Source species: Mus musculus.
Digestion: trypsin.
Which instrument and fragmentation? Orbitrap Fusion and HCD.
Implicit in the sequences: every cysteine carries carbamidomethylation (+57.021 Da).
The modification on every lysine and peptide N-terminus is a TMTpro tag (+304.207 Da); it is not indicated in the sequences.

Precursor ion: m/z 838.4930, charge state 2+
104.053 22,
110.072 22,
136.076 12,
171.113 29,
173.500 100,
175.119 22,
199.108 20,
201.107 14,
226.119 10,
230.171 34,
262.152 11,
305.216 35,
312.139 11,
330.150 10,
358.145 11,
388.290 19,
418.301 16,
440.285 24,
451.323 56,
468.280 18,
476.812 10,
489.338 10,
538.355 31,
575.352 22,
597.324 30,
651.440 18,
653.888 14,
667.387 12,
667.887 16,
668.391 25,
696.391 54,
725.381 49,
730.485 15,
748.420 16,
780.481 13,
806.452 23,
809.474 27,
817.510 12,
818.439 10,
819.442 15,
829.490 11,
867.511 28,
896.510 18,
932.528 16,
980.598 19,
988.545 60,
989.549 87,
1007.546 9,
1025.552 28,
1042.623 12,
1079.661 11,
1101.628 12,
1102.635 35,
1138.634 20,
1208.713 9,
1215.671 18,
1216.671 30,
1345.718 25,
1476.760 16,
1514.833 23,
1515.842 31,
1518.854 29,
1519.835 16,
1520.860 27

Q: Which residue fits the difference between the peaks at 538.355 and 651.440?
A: Observed 113.085, residue mass 113.084, matched to leucine or isoleucine (L/I).

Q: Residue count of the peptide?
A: Peptide length = 9 residues.

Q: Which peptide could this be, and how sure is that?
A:
- YEVISEISK (confident)

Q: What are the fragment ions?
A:
mz,ion
451.323,y1
696.391,b3
305.216,intact tag
538.355,y2
597.324,b2
1025.552,b6
867.511,y5
809.474,b4
668.391,a3
440.285,a1
1138.634,b7
980.598,y6
468.280,b1
896.510,b5
651.440,y3
780.481,y4
136.076,immonium Y
829.490,parent-H2O++
1079.661,y7
1007.546,b6-H2O
1208.713,y8

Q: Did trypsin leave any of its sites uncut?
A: It has none.

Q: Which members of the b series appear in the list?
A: b1, b2, b3, b4, b5, b6 and b7.

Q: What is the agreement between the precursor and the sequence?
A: theoretical_mz=838.4917; error=+1.5 ppm.